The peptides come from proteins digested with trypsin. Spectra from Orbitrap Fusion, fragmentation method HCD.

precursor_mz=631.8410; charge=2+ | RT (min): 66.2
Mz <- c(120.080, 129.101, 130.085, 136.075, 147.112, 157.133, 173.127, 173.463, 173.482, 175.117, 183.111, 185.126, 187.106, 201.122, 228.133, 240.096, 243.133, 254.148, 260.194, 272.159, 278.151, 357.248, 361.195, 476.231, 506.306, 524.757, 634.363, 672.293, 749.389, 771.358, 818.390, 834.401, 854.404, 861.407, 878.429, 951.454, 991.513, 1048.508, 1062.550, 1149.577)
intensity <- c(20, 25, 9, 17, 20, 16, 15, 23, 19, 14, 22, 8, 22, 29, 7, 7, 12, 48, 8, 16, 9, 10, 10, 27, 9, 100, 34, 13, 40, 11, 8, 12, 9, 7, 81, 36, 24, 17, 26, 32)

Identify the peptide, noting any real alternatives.
ISAIEDGAFLAR (almost certain)

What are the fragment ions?
120.080	imm(F)
157.133	internal-AI-28
173.127	a2
175.117	y1
183.111	b2-18
185.126	internal-AI
201.122	b2
243.133	internal-IE
254.148	b3-18
272.159	b3
506.306	y4
634.363	y6
749.389	y7
861.407	y8-17
878.429	y8
991.513	y9
1062.550	y10
1149.577	y11

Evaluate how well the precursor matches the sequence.
Theory gives m/z 631.8406; the error is then +0.6 ppm.

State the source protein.
fructose-bisphosphatase (ROHU_005286, A0A498N7A4), residues 537 to 548 (not unique: other genes encoding it, 1).